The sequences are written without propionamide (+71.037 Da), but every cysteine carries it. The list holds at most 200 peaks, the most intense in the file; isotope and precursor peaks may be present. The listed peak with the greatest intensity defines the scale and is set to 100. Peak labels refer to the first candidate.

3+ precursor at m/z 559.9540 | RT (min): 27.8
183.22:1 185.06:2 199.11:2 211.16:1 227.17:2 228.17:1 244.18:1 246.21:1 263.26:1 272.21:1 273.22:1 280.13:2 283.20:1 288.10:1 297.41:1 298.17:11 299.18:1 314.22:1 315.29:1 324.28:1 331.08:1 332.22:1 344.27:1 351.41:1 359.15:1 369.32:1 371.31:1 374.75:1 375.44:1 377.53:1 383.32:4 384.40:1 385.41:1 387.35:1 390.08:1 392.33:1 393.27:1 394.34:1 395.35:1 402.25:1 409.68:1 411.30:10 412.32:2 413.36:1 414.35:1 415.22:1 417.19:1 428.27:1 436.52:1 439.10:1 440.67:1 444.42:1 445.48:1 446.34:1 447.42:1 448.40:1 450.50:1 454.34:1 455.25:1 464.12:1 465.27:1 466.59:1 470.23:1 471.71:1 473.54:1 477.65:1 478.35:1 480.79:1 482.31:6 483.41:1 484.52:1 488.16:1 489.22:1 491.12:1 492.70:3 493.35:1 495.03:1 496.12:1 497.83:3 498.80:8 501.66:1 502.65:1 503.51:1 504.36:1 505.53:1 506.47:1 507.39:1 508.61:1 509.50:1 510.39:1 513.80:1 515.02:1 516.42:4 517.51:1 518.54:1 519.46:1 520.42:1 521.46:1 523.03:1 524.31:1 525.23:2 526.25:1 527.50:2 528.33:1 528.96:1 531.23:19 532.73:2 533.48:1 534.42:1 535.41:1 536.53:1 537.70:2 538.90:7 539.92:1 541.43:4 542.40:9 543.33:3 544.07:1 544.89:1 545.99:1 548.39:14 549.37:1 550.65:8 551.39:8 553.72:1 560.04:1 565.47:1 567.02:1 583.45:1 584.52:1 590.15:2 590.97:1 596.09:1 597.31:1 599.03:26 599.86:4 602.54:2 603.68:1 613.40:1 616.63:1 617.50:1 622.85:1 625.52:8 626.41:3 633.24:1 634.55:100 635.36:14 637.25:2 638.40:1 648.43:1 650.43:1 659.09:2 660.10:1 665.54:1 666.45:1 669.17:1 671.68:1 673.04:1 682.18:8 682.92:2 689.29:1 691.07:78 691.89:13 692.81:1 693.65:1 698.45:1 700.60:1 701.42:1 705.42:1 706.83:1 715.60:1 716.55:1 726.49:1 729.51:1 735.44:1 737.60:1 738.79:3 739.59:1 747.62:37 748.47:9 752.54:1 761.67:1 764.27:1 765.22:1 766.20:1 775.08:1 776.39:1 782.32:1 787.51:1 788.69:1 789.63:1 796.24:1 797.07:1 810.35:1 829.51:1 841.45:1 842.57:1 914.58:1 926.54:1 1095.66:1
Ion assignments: 497.83 [y8++], 548.39 [y9++ +T], 599.03 [y10++ +T], 634.55 [y11++ +A], 691.07 [y12++ +I], 747.62 [y13++ +I], 498.80 [y13+++], 531.23 [y14+++ +P], 298.17 [b3 +SPI], 411.30 [b4 +I], 482.31 [b5 +A], 625.52 [y11-H2O++], 280.13 [b3-H2O], 383.32 [a4], 412.32 [b4 13C], 483.41 [b5 13C]
Ranking:
  SPIIATTNNEKTM(ox)NK: 0.99
Calculated monoisotopic mass: 1676.8403 Da
Explained intensity: 61%
Cleavages seen: 7 of 14
From protein: Pyruvate kinase (pyk, Q180P2)
Residues: 397-411
Protein's organism: Clostridioides difficile
Order not shown by the fragments: N8-K15

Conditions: Sample from Clostridioides difficile 630. Enzymatic digestion was performed using trypsin. Fragment spectra were generated by CID and measured on LTQ Orbitrap Velos. Fragment tolerance: 0.5 m/z.